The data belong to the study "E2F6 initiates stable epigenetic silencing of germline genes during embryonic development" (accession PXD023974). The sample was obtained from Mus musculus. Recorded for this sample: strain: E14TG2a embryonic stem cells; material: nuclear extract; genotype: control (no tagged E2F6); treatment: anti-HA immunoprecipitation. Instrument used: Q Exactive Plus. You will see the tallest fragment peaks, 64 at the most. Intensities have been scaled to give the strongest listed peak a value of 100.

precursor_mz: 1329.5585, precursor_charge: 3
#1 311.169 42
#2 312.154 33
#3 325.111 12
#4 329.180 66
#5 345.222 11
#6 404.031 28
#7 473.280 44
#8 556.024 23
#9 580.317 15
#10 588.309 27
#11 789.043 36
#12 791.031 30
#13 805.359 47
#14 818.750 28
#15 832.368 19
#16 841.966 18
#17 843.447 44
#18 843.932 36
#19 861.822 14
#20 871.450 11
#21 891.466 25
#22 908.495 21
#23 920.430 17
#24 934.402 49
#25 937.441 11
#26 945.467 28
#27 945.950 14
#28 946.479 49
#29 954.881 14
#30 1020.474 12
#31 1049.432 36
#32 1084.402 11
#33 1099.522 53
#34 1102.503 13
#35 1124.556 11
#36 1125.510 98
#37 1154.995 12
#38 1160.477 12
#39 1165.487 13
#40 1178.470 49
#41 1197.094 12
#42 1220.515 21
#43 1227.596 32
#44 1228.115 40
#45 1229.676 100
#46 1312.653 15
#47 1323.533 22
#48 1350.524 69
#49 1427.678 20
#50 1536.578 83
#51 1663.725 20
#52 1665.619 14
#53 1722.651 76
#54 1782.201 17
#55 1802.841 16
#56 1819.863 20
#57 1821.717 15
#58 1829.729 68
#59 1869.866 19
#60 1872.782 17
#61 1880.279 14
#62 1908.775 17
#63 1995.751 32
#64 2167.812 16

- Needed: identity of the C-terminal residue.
  Arginine, written R.

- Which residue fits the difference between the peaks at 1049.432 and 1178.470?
  gap=129.038; residue=glutamate (E); residue mass=129.043

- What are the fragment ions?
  [(345.222, "y3"), (473.280, "y4"), (588.309, "y5"), (805.359, "y7"), (934.402, "y8"), (1049.432, "y9"), (1178.470, "y10"), (1350.524, "y12"), (1536.578, "y14"), (1665.619, "y15"), (1722.651, "y16"), (861.822, "y16(2+)"), (954.881, "y17(2+)"), (1995.751, "y18"), (2167.812, "y20"), (1084.402, "y20(2+)"), (1829.729, "y34(2+)"), (1880.279, "y35(2+)"), (329.180, "b3"), (580.317, "b6"), (908.495, "b9"), (1312.653, "b13"), (1427.678, "b14"), (1819.863, "b17"), (1821.717, "b34(2+)"), (1160.477, "y10-H2O"), (311.169, "b3-H2O"), (312.154, "b3-NH3"), (891.466, "b9-NH3"), (1802.841, "b17-NH3"), (1323.533, "parent-H2O(3+)")]

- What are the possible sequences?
  QVTPGPATRPGYSDYTQGDSWGEGEGDEDEGC(+57.02)DQVAR [99%]

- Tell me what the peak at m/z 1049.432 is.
  The annotation at m/z 1049.432 is y9, which stands for the last 9 residues (DEGCDQVAR), charge 1+.

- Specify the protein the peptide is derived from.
  ADP-ribosylation factor-like protein 6-interacting protein 6 (Arl6ip6, Q8BH07), residues 17 to 53.